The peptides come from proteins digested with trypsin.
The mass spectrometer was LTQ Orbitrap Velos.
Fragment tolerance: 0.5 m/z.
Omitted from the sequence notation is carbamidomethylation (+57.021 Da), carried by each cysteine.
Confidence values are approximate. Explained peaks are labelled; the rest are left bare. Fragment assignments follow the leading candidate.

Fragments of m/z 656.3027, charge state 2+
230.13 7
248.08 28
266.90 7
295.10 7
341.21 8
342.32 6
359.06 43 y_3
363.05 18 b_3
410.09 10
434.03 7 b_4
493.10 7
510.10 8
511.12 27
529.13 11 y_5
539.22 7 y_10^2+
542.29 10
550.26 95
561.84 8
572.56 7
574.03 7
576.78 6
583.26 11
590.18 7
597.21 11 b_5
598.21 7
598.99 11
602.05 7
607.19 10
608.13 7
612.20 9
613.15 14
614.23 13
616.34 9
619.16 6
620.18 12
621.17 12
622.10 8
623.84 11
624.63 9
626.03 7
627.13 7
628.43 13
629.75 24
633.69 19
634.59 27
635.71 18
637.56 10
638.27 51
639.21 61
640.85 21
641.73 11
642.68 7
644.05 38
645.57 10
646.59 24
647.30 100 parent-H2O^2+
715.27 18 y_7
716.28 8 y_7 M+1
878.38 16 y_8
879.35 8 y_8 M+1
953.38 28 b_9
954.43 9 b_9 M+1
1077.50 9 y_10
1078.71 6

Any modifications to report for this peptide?
Yes, the following: oxidation on M2.

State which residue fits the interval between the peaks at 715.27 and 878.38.
Gap 163.11: tyrosine (Y), residue mass 163.06.

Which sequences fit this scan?
SM[+15.9949]QAYGEGLPSR
Chance of being right: 99%